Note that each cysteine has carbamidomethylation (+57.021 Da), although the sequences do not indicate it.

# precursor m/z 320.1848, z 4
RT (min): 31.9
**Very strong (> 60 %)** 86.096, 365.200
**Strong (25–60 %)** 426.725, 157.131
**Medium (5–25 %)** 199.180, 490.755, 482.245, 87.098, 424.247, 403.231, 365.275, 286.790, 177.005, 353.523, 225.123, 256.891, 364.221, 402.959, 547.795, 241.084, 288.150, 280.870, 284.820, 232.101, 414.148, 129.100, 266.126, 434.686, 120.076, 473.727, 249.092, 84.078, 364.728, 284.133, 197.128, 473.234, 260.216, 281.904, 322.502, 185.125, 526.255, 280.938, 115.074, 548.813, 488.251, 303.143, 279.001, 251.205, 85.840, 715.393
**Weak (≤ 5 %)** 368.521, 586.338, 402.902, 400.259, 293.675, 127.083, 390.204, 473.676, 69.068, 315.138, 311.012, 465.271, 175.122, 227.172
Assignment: ALIQHEWRPK [confident, 99%]
Mods: none
Formula: C59H92N18O14
Monoisotopic mass: 1276.7040 Da
Mass error: +4.7 ppm
Intensity explained: 51%
Precursor neutral mass: 1276.710 Da
Peaks accounted for:
- L/I immonium, 86.096
- y8³⁺, 365.200
- y6²⁺, 426.725
- a2, 157.131
- internal-LI-CO, 199.180
- y7²⁺, 490.755
- y7-NH3²⁺, 482.245
- L/I immonium+i, 87.098
- y6³⁺, 284.820
- y1-H2O, 129.100
- internal-QH, 266.126
- b2, 185.125
- y5, 715.393
- y4, 586.338
- y9³⁺, 402.902
- y3, 400.259
- y4²⁺, 293.675
- internal-LI, 227.172

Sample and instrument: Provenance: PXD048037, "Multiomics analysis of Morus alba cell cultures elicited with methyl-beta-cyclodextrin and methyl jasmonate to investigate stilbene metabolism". Organism: Morus alba. Experimental condition: material: suspension culture cells; extract: total protein, phenol extraction, tryptic digest. Digested with trypsin. Peptides were fragmented with CID and the spectra were recorded on 6550 iFunnel Q-TOF LC/MS.